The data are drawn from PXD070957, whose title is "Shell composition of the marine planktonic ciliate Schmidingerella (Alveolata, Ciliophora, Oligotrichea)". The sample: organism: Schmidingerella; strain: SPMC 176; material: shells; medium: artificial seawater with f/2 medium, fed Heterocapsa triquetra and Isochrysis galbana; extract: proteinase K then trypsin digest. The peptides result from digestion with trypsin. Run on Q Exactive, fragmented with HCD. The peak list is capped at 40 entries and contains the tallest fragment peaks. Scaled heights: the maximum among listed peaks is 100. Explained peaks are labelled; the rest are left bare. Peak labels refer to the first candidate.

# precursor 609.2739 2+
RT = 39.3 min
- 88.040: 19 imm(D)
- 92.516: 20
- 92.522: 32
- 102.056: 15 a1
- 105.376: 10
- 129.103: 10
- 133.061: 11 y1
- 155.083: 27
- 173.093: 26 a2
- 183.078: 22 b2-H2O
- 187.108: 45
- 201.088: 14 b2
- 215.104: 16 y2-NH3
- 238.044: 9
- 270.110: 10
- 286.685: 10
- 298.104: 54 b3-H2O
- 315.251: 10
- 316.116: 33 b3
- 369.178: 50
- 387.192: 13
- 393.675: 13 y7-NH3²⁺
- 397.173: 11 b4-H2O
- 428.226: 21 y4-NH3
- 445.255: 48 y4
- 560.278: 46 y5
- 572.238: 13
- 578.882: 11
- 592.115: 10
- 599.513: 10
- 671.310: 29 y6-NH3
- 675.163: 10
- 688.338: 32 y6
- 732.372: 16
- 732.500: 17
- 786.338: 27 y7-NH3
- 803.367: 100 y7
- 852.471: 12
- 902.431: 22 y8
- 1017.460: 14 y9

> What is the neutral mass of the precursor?
Take the m/z, subtract 1.00728, multiply what remains by 2, and you get 1216.533 Da.

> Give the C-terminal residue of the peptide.
That is asparagine (N).

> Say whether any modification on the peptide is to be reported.
No reportable modification.

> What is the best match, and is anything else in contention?
EADVDQDGRVN
Posterior probability: 99%

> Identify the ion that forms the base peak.
m/z 803.367 is assigned as y7, that is, the last 7 residues (DQDGRVN), charge 1+.

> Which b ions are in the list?
b2 and b3.

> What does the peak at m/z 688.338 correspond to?
m/z 688.338 corresponds to y6, i.e. the last 6 residues (QDGRVN), charge 1+.

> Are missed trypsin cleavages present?
Total missed: 1 (after R9).